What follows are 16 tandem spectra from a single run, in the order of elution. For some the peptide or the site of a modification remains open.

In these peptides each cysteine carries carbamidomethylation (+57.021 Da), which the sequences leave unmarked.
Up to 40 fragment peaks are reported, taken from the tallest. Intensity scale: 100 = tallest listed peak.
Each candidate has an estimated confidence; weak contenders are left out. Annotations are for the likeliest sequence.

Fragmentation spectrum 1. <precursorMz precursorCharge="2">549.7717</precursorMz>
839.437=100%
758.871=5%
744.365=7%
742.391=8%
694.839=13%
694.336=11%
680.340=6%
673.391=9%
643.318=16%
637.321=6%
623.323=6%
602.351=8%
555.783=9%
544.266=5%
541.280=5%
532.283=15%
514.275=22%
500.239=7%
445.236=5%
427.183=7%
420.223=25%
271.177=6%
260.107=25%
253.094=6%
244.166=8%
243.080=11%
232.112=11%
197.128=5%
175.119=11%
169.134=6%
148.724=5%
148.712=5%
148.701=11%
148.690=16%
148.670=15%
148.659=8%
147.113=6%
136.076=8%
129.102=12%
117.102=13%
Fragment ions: 175.119 y1; 514.275 y4; 643.318 y5; 742.391 y6; 839.437 y7; 420.223 y7++; 500.239 y8++; 260.107 b2; 232.112 a2; 169.134 PV-CO internal; 197.128 PV internal
Leading candidate: VCPVEPQNR
Estimated probability: 0.99
Mods: only the fixed ones
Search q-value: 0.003
Precursor neutral mass: 1097.529 Da

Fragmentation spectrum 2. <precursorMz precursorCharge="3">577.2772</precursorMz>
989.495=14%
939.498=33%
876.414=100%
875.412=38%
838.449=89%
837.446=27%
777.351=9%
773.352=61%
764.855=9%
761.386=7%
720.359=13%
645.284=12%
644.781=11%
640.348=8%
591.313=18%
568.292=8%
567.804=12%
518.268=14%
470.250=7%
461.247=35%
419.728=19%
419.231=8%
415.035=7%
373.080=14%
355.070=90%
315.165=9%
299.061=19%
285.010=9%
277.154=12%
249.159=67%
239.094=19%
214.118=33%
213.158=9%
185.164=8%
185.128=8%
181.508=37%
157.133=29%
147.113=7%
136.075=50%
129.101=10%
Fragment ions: nothing assigned
Leading candidate: unknown
Precursor neutral mass: 1728.810 Da

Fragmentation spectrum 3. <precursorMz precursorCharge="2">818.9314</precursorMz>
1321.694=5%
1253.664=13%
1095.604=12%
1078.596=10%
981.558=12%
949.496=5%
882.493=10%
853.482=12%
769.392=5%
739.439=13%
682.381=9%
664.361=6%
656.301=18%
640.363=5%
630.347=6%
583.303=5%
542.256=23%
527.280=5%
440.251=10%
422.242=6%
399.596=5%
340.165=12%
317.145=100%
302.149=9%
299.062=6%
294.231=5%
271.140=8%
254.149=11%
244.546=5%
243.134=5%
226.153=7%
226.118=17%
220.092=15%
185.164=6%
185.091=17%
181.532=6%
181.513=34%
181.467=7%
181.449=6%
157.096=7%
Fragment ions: 220.092 y2; 317.145 y3; 542.256 y5; 656.301 y6; 243.134 b2; 583.303 b6; 682.381 b7; 882.493 b9; 981.558 b10; 1095.604 b11; 664.361 b7-H2O; 157.096 GV internal; 185.091 PS internal; 226.118 PQ internal; 254.149 PGV internal; 440.251 PGVSV internal; 527.280 PGVSVS internal
Leading candidate: IEPGVSVSLVNPQPSN
Estimated probability: 0.99
Mods: none
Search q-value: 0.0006
Precursor neutral mass: 1635.848 Da

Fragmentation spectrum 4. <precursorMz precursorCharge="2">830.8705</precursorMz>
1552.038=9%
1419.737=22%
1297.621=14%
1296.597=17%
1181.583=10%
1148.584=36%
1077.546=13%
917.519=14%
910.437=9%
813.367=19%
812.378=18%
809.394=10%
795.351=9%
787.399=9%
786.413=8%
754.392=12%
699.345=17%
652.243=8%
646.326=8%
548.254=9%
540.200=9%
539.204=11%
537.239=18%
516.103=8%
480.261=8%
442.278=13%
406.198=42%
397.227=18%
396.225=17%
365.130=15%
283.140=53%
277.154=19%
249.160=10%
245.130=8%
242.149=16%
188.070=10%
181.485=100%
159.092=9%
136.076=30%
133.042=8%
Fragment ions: 365.130 y2; 646.326 b6; 809.394 b7; 910.437 b8; 1181.583 b11; 1296.597 b12; 133.042 immonium C(cam); 136.076 immonium Y; 159.092 immonium W
Leading candidate: KGTDIMYTGTLDCW
Estimated probability: 0.80
Competing matches: other (confidence 0.20)
Precursor neutral mass: 1659.726 Da

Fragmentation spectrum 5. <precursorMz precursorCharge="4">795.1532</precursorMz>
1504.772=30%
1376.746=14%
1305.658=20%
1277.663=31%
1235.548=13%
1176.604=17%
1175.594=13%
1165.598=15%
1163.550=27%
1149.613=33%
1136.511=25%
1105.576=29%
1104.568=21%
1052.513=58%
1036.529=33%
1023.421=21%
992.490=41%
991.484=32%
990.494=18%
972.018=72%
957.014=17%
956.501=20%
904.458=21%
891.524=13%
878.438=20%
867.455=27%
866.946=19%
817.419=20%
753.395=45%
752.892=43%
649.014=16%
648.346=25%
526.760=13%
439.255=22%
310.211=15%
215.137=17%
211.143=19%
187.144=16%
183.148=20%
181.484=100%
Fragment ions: 1052.513 y9; 526.760 y9++; 1165.598 y10; 1504.772 y13; 752.892 y13++; 817.419 y14++; 866.946 y15++; 972.018 y17++; 648.346 y17+++; 1023.421 b9; 1136.511 b10; 310.211 IVP internal; 439.255 PIVE internal; 753.395 y13++ isotope; 867.455 y15++ isotope
Leading candidate: YASICQQN[Deamidated]GIVPIVEPEILPDGDHDLKR
Estimated probability: 0.80
Competing matches: other (confidence 0.20)
Precursor neutral mass: 3176.584 Da

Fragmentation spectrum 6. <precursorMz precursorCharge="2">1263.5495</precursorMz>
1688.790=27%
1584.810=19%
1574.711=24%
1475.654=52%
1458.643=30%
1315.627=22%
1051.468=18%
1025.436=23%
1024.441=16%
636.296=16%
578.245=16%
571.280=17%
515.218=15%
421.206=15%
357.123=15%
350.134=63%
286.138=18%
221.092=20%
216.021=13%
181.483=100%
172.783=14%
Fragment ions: 1315.627 y12; 1475.654 y13; 1574.711 y14; 221.092 b2; 350.134 b3; 578.245 b5; 1458.643 y13-NH3; 286.138 GEV internal
Leading candidate: YGEVEEMNVCDNLGDHLVGNVY
Estimated probability: 0.90
Mods: only the fixed ones
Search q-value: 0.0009
Precursor neutral mass: 2525.084 Da

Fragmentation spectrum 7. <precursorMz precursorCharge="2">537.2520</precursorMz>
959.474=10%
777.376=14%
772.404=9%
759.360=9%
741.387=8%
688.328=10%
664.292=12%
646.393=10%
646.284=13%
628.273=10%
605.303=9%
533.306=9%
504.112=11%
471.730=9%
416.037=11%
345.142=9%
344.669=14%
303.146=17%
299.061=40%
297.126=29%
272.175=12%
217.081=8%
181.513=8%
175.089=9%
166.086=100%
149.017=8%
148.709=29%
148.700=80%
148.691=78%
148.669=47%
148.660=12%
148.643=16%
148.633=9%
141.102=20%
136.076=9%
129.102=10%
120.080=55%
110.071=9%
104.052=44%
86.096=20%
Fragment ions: 166.086 y1; 297.126 y2; 605.303 b5; 777.376 b7; 688.328 b6-H2O; 759.360 b7-H2O; 345.142 SEQ internal; 86.096 immonium L/I; 104.052 immonium M; 120.080 immonium F
Leading candidate: ISEQFTAMF
Estimated probability: 0.65
Competing matches: other (confidence 0.35)
Precursor neutral mass: 1072.489 Da

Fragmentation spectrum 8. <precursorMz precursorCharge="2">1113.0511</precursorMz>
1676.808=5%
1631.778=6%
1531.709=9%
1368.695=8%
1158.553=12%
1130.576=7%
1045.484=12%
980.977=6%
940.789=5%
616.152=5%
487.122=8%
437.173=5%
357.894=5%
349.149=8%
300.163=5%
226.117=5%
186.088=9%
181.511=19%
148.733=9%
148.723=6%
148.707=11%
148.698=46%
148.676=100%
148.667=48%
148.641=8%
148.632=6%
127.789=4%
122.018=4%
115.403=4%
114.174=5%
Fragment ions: 1676.808 y14; 186.088 b2; 349.149 b3; 1045.484 b9; 1158.553 b10; 1368.695 b12; 980.977 b17++
Leading candidate: GQYISPFHDIPIYADKDVF
Estimated probability: 0.85
Competing matches: other (confidence 0.15)
Mods: none
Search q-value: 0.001
Precursor neutral mass: 2224.088 Da

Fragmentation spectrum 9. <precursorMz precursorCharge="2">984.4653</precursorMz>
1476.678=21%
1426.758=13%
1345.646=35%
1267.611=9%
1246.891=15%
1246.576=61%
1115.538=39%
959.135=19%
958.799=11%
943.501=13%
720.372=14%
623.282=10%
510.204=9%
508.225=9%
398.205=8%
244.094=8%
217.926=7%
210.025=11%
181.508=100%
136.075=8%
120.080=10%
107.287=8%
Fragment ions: 943.501 y8; 1115.538 y10; 1246.576 y11; 1345.646 y12; 1476.678 y13; 623.282 b6; 120.080 immonium F; 136.075 immonium Y
Leading candidate: LTGGYMVMGDSFNTSLFK
Estimated probability: 0.90
Mods: none
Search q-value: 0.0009
Precursor neutral mass: 1966.916 Da

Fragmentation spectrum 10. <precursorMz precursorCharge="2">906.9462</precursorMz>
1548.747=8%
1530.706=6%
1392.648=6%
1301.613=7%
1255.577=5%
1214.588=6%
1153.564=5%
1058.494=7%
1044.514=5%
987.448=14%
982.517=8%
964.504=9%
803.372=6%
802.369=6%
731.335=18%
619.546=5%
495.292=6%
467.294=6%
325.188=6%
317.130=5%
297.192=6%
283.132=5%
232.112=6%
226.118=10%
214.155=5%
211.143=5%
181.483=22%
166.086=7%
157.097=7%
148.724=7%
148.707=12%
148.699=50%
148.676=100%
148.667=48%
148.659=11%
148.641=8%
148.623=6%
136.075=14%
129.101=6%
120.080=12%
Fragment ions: 166.086 y1; 226.118 b3; 325.188 b4; 495.292 b6; 982.517 b11; 1392.648 b14; 1548.747 b16; 964.504 b11-H2O; 1214.588 b13-H2O; 1530.706 b16-H2O; 297.192 a4; 467.294 a6; 317.130 CVG internal; 120.080 immonium F; 136.075 immonium Y
Leading candidate: GPAVGIDLGTTYSCVGVF
Estimated probability: 0.90
Mods: only the fixed ones
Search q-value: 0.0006
Precursor neutral mass: 1811.878 Da

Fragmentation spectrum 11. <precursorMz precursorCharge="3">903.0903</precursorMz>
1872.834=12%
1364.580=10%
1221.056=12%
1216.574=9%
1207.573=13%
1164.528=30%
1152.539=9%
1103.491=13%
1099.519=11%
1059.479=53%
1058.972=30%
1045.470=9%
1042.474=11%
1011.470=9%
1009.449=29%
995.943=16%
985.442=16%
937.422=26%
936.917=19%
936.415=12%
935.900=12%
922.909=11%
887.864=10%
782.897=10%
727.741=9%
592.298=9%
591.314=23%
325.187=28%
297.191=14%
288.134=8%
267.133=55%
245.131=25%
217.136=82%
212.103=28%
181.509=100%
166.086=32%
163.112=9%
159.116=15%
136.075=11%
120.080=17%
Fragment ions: 166.086 y1; 267.133 y2; 591.314 y5; 245.131 b2; 1103.491 b10; 1216.574 b11; 935.900 b17++; 1009.449 b18++; 1058.972 b19++; 1164.528 b21++; 1221.056 b22++; 217.136 a2; 212.103 PN internal; 325.187 PNI internal; 120.080 immonium F; 136.075 immonium Y; 1059.479 b19++ isotope
Leading candidate: MLDSGADYLHLDVMDGHFVPNITF
Estimated probability: 0.90
Mods: none
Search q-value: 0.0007
Precursor neutral mass: 2706.249 Da

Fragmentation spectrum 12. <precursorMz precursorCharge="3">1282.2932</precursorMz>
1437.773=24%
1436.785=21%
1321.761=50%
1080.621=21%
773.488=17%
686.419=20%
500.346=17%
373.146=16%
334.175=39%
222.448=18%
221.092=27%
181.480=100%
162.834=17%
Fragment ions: 686.419 y6; 1080.621 y10; 1321.761 y13; 1436.785 y14; 221.092 b2; 334.175 b3
Leading candidate: GYLVSVDGYMNM[Oxidation]QLANTEEYIDGALSGHLGEVLIR picked at isotope +1
Estimated probability: 0.30
Competing matches: GYLVSVDGYM[Oxidation]NMQLANTEEYIDGALSGHLGEVLIR picked at isotope +1 (confidence 0.30); other (confidence 0.40)
Precursor neutral mass: 3843.858 Da (M+1 peak)

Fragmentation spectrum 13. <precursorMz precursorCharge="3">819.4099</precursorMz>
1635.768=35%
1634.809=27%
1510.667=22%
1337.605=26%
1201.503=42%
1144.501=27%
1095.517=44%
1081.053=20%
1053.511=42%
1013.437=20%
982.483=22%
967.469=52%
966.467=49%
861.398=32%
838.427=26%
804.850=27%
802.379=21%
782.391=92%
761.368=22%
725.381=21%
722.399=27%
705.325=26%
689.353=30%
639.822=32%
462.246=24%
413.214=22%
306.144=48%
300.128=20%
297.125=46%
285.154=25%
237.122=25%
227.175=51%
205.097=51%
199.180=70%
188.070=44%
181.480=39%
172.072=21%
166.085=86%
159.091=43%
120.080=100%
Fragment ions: 166.085 y1; 297.125 y2; 227.175 b2; 982.483 b8; 1053.511 b9; 639.822 b11++; 689.353 b12++; 782.391 b14++; 1634.809 b15; 199.180 a2; 285.154 LGN internal; 300.128 GNQ internal; 413.214 LGNQ internal; 120.080 immonium F
Leading candidate: LLEMNLMHAPQVADAILGNQMF
Estimated probability: 0.90
Mods: none
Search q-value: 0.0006
Precursor neutral mass: 2455.208 Da

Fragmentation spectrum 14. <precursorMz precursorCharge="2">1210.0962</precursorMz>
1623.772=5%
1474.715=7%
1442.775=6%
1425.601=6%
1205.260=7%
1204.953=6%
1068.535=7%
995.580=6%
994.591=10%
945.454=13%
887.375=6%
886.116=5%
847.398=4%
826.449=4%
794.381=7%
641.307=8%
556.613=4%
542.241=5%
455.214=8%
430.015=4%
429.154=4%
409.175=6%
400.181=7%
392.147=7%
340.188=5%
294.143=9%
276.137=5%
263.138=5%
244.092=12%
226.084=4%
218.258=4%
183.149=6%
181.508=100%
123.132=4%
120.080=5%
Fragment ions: 294.143 y2; 263.138 b2; 945.454 b8; 392.147 y3-NH3; 120.080 immonium F
Leading candidate: YVEPIEDVPCGNIVGLVGVDQF
Estimated probability: 0.60
Competing matches: other (confidence 0.40)
Precursor neutral mass: 2418.178 Da

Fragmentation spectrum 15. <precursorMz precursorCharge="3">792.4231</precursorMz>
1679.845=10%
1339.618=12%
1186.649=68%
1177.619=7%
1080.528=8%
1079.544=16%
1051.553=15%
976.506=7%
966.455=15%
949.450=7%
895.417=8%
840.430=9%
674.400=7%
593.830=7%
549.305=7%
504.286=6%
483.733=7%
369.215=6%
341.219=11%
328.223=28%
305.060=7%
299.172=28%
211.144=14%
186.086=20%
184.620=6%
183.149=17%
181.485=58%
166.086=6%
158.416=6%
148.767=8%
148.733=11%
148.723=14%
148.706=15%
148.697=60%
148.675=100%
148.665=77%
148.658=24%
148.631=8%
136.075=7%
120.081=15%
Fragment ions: 328.223 y3; 895.417 b8; 966.455 b9; 483.733 b9++; 1079.544 b10; 1339.618 b12; 1679.845 b15; 840.430 b15++; 1051.553 a10
Leading candidate: HLEGLSEEAIMELNLPTGIPIV
Estimated probability: 0.90
Mods: none
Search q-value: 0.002
Precursor neutral mass: 2374.247 Da

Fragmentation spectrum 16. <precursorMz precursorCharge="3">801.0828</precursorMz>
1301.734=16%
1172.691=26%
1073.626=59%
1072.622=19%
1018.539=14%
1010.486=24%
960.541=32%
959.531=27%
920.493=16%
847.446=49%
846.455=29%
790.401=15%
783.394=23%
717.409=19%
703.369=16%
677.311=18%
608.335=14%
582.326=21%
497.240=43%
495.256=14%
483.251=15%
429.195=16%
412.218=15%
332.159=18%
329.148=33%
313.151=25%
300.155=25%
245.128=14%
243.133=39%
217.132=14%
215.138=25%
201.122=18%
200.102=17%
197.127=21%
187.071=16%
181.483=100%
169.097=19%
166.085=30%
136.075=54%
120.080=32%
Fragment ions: 166.085 y1; 329.148 y2; 497.240 y4; 243.133 b2; 677.311 b6; 790.401 b7; 1010.486 b9; 215.138 a2; 332.159 PAY internal; 412.218 PVTN internal; 483.251 PVTNA internal; 582.326 PVTNAV internal; 120.080 immonium F; 136.075 immonium Y
Leading candidate: EIAEAYLGYPVTNAVITVPAYF
Estimated probability: 0.90
Mods: none
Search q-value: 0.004
Precursor neutral mass: 2400.227 Da

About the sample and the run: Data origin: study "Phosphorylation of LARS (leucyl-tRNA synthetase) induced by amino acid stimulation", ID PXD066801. Species of origin: Homo sapiens. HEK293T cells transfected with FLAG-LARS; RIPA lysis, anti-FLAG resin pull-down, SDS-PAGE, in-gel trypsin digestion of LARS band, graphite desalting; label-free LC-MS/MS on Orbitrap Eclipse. Conditions of this sample: strain: HEK293T; material: cells; genotype: overexpression of FLAG-tagged LARS; extract: anti-FLAG affinity purification, in-gel digest of LARS band. Protein digestion was performed with trypsin. MS instrument: Orbitrap Eclipse.